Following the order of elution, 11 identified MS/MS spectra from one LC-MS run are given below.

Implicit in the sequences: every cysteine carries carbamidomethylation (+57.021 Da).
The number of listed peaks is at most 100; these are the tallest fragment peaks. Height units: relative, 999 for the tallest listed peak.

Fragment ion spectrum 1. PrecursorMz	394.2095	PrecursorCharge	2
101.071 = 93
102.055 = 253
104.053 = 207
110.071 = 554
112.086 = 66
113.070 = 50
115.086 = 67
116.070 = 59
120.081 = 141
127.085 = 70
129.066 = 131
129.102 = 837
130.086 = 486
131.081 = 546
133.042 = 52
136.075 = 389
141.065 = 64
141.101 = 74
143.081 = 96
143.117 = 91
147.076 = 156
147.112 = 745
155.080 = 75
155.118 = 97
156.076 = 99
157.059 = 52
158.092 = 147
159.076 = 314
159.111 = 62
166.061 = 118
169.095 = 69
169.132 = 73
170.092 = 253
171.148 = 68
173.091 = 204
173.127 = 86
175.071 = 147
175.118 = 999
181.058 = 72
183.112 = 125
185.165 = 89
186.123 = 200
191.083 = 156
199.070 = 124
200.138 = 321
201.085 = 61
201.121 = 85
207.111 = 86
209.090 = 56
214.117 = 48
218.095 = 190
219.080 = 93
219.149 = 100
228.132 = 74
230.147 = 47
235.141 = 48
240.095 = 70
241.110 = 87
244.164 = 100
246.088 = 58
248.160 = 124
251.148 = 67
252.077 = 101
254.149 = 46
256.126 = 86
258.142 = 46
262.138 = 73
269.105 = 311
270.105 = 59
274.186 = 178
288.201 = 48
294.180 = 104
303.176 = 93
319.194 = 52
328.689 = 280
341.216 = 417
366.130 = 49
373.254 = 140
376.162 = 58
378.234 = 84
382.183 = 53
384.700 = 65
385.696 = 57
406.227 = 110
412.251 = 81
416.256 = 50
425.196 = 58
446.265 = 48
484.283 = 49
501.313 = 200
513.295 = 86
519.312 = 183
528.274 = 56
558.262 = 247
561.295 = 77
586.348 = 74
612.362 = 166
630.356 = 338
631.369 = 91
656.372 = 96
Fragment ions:
147.112: y(1)
248.160: y(2)
319.194: y(3)
406.227: y(4)
519.312: y(5)
656.372: y(6)
328.689: y(6)^2+
269.105: b(2)
382.183: b(3)
129.102: y(1)-H2O
130.086: y(1)-NH3
230.147: y(2)-H2O
241.110: a(2)
385.696: precursor-NH3^2+
104.053: Imm-M
110.071: Imm-H
Best hit: MHLSATK
Chance of being right: 99%
Not ruled out: none found

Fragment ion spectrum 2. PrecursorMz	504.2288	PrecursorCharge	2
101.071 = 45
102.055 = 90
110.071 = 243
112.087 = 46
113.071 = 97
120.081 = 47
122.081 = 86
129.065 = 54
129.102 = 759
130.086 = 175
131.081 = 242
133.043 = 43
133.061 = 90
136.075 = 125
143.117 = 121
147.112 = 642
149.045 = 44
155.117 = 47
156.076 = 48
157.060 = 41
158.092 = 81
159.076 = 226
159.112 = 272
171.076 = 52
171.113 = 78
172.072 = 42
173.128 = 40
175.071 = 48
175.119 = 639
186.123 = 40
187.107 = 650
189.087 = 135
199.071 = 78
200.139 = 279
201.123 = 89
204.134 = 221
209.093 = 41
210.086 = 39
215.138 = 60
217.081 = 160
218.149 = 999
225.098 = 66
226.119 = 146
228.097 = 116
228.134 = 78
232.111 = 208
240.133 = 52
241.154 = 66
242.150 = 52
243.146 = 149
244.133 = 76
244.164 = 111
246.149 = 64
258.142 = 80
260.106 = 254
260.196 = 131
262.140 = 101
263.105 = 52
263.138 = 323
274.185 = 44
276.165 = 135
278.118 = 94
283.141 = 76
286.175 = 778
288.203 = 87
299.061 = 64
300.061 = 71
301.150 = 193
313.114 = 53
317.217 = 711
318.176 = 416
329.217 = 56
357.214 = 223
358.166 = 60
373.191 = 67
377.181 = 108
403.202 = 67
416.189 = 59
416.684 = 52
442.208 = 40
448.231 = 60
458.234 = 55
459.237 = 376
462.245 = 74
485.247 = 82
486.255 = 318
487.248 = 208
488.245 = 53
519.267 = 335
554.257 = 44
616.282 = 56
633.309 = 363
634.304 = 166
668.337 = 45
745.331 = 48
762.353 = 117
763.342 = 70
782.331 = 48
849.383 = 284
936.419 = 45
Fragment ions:
175.119: y(1)
276.165: y(2)
462.245: y(3)
519.267: y(4)
633.309: y(5)
762.353: y(6)
849.383: y(7)
936.419: y(8)
159.076: b(2)
158.092: y(1)-NH3
616.282: y(5)-NH3
745.331: y(6)-NH3
416.189: y(7)-H2O^2+
416.684: y(7)-NH3^2+
228.097: b(3)-H2O
131.081: a(2)
102.055: Imm-E
112.087: Imm-R-NH3
Best hit: ASSENGWTR
Chance of being right: 99%
Not ruled out: none found

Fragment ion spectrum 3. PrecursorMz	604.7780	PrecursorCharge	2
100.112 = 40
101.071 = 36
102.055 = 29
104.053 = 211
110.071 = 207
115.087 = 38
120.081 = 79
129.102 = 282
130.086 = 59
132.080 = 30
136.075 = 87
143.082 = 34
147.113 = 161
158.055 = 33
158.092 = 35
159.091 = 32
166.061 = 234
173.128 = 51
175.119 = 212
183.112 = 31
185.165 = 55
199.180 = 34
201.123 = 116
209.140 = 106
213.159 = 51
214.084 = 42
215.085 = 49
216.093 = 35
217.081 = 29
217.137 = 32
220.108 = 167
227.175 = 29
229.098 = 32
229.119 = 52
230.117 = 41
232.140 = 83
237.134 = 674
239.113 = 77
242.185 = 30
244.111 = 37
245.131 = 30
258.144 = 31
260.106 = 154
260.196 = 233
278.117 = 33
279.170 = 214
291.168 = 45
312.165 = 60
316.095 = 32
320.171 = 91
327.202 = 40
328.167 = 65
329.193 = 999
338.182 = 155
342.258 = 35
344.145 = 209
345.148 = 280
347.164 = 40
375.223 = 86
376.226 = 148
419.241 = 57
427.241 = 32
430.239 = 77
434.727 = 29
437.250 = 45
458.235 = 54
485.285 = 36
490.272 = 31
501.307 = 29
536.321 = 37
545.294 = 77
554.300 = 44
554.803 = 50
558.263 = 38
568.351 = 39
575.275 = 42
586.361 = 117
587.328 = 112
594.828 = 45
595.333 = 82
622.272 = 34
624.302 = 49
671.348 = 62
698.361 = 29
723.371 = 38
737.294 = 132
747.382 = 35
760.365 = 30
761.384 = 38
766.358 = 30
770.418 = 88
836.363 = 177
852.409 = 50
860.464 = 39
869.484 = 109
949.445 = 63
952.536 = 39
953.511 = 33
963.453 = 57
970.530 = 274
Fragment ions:
147.113: y(1)
291.168: y(3)
622.272: y(6)
737.294: y(7)
836.363: y(8)
949.445: y(9)
260.106: b(3)
129.102: y(1)-H2O
130.086: y(1)-NH3
101.071: a(2)
102.055: Imm-E
104.053: Imm-M
Best hit: AGMLVDDESSGK
Chance of being right: 90%
Not ruled out: none found

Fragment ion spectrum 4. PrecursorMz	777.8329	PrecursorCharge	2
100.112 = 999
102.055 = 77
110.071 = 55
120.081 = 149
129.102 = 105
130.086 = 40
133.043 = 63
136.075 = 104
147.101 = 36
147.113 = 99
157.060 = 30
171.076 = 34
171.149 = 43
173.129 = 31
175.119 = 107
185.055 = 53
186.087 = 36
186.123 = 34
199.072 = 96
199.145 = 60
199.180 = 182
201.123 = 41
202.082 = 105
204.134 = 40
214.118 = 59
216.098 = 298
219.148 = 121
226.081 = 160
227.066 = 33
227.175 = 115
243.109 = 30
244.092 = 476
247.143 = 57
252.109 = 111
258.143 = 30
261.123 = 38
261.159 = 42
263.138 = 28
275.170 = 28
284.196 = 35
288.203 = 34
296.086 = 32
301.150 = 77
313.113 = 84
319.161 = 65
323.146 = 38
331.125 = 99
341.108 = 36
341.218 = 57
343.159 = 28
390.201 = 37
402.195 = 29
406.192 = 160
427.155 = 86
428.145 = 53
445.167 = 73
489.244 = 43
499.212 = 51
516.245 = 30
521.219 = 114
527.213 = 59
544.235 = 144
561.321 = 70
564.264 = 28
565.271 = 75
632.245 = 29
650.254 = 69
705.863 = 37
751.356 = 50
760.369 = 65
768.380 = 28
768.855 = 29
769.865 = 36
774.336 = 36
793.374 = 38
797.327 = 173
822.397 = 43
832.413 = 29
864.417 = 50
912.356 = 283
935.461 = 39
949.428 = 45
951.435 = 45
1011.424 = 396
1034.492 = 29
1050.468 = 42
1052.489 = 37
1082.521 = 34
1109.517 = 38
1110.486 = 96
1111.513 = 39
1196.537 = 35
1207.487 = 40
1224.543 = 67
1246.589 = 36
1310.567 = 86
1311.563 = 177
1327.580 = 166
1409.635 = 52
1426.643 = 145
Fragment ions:
147.113: y(1)
319.161: y(3)
406.192: y(4)
521.219: y(5)
797.327: y(7)
912.356: y(8)
1011.424: y(9)
1110.486: y(10)
1224.543: y(11)
1311.563: y(12)
244.092: b(2)
331.125: b(3)
445.167: b(4)
544.235: b(5)
129.102: y(1)-H2O
130.086: y(1)-NH3
301.150: y(3)-H2O
632.245: y(6)-H2O
226.081: b(2)-H2O
227.066: b(2)-NH3
313.113: b(3)-H2O
427.155: b(4)-H2O
428.145: b(4)-NH3
527.213: b(5)-NH3
216.098: a(2)
171.149: int. VV-CO
186.123: int. NV-CO
199.145: int. VV
202.082: int. SN
214.118: int. NV
102.055: Imm-E
120.081: Imm-F
Best hit: NESNVVDFEDSGDK
Chance of being right: 98%
Not ruled out: none found

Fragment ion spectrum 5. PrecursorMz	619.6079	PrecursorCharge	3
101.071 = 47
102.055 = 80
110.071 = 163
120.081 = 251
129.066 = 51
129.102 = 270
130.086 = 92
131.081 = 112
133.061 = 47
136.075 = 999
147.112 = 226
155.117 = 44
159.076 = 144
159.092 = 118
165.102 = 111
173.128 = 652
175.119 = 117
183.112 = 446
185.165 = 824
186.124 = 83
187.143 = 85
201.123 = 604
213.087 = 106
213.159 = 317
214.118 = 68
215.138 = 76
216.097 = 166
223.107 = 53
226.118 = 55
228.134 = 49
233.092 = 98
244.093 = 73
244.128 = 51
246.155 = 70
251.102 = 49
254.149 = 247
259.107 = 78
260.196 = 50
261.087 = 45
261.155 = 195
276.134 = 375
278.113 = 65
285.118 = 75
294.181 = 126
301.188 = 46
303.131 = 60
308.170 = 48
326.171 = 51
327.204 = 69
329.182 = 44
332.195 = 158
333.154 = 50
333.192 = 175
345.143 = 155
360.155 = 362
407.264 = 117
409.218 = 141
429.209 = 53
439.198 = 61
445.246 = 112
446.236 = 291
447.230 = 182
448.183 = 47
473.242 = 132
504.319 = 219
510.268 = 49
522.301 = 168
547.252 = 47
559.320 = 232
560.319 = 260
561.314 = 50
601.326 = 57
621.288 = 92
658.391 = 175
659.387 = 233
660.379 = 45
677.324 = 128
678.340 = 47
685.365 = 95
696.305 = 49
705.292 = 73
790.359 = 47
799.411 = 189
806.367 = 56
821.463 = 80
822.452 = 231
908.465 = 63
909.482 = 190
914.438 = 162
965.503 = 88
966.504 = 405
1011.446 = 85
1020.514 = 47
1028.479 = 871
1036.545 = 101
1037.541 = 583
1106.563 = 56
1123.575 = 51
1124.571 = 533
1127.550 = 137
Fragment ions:
147.112: y(1)
333.192: y(2)
677.324: y(5)
806.367: y(6)
790.359: y(13)^2+
278.113: b(2)
129.102: y(1)-H2O
130.086: y(1)-NH3
223.107: y(3)-NH3^2+
261.087: b(2)-NH3
102.055: Imm-E
110.071: Imm-H
136.075: Imm-Y
159.092: Imm-W
Best hit: YNGLHSYDTETNEWK
Chance of being right: 90%
Not ruled out: none found
Probably co-isolated: ISAGSYVLNANK (2+), giving b(2) 201.123, y(2) 261.155, b(4) 329.182, y(4) 446.236, y(5) 559.320, y(6) 658.391, b(7) 678.340, y(9) 965.503, y(10) 1036.545, y(11) 1123.575

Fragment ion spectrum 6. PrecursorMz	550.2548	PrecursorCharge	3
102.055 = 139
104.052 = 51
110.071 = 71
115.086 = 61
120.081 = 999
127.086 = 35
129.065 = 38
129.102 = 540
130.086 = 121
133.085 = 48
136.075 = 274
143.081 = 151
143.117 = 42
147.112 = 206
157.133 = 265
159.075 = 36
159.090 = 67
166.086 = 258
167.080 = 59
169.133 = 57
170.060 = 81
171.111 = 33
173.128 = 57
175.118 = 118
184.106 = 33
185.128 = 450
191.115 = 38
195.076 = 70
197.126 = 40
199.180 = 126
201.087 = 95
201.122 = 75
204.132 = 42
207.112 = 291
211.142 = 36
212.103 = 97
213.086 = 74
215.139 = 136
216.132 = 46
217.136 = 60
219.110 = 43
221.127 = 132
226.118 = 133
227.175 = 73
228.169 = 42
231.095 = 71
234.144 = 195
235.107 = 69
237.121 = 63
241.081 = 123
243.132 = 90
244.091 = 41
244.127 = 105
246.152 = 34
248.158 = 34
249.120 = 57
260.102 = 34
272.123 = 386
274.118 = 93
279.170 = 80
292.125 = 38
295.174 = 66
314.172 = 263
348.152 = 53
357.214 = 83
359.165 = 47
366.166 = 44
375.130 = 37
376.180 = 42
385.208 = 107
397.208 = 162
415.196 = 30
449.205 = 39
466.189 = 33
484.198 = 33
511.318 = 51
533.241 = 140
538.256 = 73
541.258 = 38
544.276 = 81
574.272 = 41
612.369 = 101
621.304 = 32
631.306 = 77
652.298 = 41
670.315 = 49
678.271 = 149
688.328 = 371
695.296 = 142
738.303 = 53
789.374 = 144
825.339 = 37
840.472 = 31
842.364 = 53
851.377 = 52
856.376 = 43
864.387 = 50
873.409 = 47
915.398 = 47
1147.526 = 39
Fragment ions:
147.112: y(1)
234.144: y(2)
397.208: y(3)
544.276: y(4)
631.306: y(5)
688.328: y(6)
789.374: y(7)
574.272: y(10)^2+
129.102: y(1)-H2O
130.086: y(1)-NH3
216.132: y(2)-H2O
670.315: y(6)-H2O
241.081: b(2)-H2O
484.198: b(4)-H2O
695.296: b(6)-H2O
348.152: b(6)-H2O^2+
842.364: b(7)-H2O
102.055: a(1)
231.095: a(2)
120.081: Imm-F
136.075: Imm-Y
Best hit: EEDKPNFTGSFYSK
Chance of being right: 99%
Not ruled out: none found

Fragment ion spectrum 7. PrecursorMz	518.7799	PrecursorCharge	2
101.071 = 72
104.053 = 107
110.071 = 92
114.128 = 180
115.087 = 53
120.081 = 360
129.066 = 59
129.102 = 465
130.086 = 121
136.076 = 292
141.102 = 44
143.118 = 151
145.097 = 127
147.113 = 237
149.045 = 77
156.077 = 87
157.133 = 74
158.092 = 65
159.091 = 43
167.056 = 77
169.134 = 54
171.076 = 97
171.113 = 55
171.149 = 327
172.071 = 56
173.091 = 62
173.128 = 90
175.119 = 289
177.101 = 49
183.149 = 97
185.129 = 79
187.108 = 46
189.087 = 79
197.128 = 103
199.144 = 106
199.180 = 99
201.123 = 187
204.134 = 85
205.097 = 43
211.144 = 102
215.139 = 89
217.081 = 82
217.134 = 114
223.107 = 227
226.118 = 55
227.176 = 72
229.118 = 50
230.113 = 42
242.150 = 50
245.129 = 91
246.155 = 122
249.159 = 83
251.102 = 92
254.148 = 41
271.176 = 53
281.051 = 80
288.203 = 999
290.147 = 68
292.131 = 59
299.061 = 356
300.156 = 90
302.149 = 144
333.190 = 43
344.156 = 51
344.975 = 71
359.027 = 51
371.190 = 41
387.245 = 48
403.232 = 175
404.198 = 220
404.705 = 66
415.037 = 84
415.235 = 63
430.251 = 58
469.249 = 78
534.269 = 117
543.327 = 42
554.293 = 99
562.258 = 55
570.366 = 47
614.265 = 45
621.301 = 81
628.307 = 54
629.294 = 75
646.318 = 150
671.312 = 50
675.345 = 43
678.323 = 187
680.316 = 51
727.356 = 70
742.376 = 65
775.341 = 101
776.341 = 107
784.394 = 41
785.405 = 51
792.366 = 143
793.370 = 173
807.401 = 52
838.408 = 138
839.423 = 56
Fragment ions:
147.113: y(1)
333.190: y(2)
562.258: y(4)
675.345: y(5)
838.408: y(6)
199.144: b(2)
129.102: y(1)-H2O
130.086: y(1)-NH3
171.149: a(2)
136.076: Imm-Y
159.091: Imm-W
Best hit: VVYLDNWK
Chance of being right: 90%
Not ruled out: none found
Probably co-isolated: TDKPFGINGSMDLR (3+), giving y(1) 175.119, b(2) 217.081, y(2) 288.203, y(3) 403.232, y(4) 534.269, y(5) 621.301, b(6) 646.318, y(6) 678.323, y(7) 792.366

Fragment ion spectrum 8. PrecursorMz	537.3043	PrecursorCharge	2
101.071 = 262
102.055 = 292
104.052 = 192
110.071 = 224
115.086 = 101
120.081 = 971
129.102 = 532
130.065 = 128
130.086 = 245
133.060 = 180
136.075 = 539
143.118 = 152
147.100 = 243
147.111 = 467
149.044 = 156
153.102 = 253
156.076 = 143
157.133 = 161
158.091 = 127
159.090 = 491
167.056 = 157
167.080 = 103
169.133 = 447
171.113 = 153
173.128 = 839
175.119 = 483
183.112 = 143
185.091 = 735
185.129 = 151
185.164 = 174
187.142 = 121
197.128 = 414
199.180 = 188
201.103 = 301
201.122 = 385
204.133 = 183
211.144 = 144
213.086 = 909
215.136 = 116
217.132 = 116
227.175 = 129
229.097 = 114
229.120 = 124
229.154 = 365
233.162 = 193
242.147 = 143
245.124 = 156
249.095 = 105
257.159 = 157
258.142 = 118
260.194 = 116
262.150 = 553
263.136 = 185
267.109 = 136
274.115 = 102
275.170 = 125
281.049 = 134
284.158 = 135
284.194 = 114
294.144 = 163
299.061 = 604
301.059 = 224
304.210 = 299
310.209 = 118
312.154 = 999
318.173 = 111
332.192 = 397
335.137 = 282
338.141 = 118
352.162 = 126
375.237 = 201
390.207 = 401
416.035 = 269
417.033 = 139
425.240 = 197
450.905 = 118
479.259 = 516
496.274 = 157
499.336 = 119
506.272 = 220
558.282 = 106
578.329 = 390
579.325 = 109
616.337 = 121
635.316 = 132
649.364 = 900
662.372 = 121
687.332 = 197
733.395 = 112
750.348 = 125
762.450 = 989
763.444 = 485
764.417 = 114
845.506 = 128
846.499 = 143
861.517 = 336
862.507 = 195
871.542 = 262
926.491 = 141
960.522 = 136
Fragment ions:
147.111: y(1)
275.170: y(2)
332.192: y(3)
479.259: y(4)
578.329: y(5)
649.364: y(6)
762.450: y(7)
861.517: y(8)
213.086: b(2)
312.154: b(3)
425.240: b(4)
496.274: b(5)
129.102: y(1)-H2O
130.086: y(1)-NH3
257.159: y(2)-H2O
258.142: y(2)-NH3
294.144: b(3)-H2O
185.091: a(2)
284.158: a(3)
284.194: int. VLA
310.209: int. PVL
101.071: Imm-Q
120.081: Imm-F
Best hit: DPVLAVFGQK
Chance of being right: 99%
Not ruled out: none found

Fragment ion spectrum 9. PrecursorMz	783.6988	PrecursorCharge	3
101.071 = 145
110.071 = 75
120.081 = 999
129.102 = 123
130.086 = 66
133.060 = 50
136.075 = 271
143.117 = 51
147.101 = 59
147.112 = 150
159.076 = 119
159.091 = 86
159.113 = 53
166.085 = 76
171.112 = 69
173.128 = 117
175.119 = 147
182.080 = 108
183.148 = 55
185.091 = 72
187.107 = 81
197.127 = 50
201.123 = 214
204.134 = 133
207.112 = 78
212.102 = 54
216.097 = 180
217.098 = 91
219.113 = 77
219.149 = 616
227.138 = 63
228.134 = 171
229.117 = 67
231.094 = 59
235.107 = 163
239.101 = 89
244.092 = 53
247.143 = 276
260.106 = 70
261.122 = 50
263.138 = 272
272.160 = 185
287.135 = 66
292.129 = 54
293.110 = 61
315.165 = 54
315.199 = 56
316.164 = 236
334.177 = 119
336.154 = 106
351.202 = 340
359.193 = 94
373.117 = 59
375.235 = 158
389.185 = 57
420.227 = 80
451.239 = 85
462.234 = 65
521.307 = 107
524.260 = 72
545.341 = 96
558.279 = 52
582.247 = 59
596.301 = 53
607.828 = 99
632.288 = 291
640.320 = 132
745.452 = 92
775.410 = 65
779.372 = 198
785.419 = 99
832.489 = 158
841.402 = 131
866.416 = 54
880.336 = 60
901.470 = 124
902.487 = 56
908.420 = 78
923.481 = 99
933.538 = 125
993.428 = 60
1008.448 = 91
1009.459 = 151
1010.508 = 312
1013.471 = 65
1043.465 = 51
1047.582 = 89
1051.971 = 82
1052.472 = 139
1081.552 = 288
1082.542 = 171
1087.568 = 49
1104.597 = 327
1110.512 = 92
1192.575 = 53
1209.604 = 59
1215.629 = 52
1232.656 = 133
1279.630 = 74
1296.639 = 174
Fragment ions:
147.112: y(1)
420.227: y(3)
779.372: y(6)
908.420: y(7)
1009.459: y(8)
1110.512: y(9)
1008.448: y(17)^2+
1051.971: y(18)^2+
247.143: b(2)
334.177: b(3)
129.102: y(1)-H2O
130.086: y(1)-NH3
1043.465: y(18)-NH3^2+
316.164: b(3)-H2O
219.149: a(2)
373.117: int. PDC
110.071: Imm-H
120.081: Imm-F
1052.472: y(18)^2+ M+1
Best hit: FVSPGNHEEELTTEFPDCLK
Chance of being right: 90%
Not ruled out: none found

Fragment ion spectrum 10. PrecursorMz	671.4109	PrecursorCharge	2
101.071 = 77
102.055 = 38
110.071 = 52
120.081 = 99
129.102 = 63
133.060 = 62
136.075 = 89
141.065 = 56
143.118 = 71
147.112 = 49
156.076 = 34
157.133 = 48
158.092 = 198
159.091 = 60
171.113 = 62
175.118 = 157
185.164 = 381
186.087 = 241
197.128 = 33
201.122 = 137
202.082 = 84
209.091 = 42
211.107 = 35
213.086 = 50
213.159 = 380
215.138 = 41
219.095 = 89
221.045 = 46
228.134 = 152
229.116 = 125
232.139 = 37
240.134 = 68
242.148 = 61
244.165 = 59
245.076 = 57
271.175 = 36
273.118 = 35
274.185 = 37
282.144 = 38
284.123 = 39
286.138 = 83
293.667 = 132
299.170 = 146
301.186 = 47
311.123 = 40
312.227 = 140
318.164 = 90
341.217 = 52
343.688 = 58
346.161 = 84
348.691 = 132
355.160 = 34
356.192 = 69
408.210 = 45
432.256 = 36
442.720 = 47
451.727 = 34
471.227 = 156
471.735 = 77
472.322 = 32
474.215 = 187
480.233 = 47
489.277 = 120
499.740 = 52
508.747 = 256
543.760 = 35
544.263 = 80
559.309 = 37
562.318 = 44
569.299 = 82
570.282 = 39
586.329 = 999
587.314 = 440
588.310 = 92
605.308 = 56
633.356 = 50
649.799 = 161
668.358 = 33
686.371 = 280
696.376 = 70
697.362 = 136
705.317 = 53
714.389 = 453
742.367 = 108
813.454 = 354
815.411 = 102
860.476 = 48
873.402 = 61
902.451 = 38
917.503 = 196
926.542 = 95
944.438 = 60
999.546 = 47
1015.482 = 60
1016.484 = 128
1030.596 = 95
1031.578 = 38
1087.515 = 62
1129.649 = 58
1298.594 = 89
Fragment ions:
147.112: y(1)
562.318: y(6)
633.356: y(7)
860.476: y(10)
917.503: y(11)
1030.596: y(12)
1129.649: y(13)
213.159: b(2)
312.227: b(3)
129.102: y(1)-H2O
185.164: a(2)
Best hit: VIVIGGGIAGSLASK
Chance of being right: 90%
Not ruled out: none found
Probably co-isolated: NALGIDEPDAAAMHMEIGR (3+), giving y(1) 175.118, b(2) 186.087, y(2) 232.139, b(3) 299.170, b(4) 356.192, y(5) 605.308, y(6) 742.367, y(7) 873.402, y(8) 944.438, y(9) 1015.482, y(12) 1298.594

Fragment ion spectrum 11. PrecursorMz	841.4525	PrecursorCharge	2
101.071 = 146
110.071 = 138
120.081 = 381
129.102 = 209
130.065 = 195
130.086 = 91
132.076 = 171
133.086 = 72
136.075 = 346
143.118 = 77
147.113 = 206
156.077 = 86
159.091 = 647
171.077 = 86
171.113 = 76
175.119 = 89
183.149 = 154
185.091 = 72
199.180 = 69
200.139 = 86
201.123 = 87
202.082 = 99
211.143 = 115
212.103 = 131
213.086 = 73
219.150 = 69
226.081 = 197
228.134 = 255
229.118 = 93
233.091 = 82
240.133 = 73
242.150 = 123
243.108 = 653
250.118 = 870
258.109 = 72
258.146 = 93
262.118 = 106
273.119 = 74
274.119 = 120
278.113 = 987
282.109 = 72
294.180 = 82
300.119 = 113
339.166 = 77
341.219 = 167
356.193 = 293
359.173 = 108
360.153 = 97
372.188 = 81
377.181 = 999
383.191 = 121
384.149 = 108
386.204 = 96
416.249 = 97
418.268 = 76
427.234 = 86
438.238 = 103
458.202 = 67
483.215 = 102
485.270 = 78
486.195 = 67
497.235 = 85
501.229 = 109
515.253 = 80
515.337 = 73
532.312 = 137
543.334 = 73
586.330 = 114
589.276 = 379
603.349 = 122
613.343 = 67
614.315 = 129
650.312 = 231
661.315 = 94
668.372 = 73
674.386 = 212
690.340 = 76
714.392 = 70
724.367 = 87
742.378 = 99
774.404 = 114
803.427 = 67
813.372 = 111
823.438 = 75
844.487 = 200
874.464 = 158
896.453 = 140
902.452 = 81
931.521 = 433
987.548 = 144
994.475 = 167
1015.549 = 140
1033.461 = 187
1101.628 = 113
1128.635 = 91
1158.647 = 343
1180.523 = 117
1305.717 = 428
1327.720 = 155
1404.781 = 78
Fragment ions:
147.113: y(1)
418.268: y(4)
532.312: y(5)
603.349: y(6)
674.386: y(7)
844.487: y(9)
931.521: y(10)
1101.628: y(12)
1158.647: y(13)
1305.717: y(14)
1404.781: y(15)
278.113: b(2)
377.181: b(3)
129.102: y(1)-H2O
130.086: y(1)-NH3
586.330: y(6)-NH3
359.173: b(3)-H2O
360.153: b(3)-NH3
250.118: a(2)
228.134: int. GGI
240.133: int. GIS-H2O
242.150: int. GIA
258.146: int. GIS
262.118: int. FGG
273.119: int. NAS
386.204: int. NASI
120.081: Imm-F
136.075: Imm-Y
Best hit: NYVFGGISGIAANASIK
Chance of being right: 99%
Not ruled out: none found

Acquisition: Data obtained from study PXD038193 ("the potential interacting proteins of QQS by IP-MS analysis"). This sample is of Arabidopsis thaliana origin. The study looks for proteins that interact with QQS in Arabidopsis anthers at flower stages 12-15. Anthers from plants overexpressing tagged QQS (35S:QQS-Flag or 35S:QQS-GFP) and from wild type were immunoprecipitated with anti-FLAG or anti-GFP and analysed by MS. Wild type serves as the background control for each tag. Recorded for this sample: material: anthers; time: flower stage 12-15; genotype: QQS overexpression (35S:QQS-GFP); extract: anti-GFP immunoprecipitation. The digesting enzyme was trypsin. The instrument in this experiment was LTQ; ions were fragmented by HCD.